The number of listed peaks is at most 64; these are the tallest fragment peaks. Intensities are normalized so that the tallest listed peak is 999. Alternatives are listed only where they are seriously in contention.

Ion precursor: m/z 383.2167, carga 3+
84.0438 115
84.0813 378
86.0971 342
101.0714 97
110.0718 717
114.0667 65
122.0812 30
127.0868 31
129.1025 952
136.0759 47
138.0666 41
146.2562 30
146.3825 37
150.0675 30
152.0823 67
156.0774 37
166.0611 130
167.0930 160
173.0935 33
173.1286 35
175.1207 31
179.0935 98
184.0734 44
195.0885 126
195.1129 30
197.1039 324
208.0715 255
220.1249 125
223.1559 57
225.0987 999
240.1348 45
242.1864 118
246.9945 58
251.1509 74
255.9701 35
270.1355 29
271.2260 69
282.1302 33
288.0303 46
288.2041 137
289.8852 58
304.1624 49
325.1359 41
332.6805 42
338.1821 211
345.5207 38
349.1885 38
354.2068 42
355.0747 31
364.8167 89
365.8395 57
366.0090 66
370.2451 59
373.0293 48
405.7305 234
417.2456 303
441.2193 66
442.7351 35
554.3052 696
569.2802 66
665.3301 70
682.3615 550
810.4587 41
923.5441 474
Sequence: SHLKQHERI
Estimated probability: 0.99
Modifications: none
Elemental formula: C49H82N18O14
Mass error: +2.2 ppm
Bonds covered: 7 of 8
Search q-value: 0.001
Protein match: Zinc finger protein 460 (ZNF460, Q14592)
Position in protein: 349-357
Organism: Homo sapiens
Neutral mass: 1146.628 Da
Annotation: 225.0987 = b2, 110.0718 = immonium H, 554.3052 = y4, 682.3615 = y5, 923.5441 = y7, 84.0813 = immonium K-NH3, 86.0971 = immonium L/I, 197.1039 = a2, 417.2456 = y3, 405.7305 = y6²⁺, 338.1821 = b3, 288.2041 = y2, 242.1864 = int LK, 84.0438 = immonium E-H2O, 101.0714 = immonium Q, 251.1509 = int HL, 370.2451 = int LKQ, 223.1559 = int HL-CO, 332.6805 = y5-H2O²⁺, 354.2068 = y8³⁺, 810.4587 = y6

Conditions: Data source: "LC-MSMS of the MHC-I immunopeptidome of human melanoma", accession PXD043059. The specimen is from Homo sapiens. Sample conditions: extract: MHC class I immunoprecipitated peptides. Digestion protocol: none (no protease). These spectra were measured on orbitrap.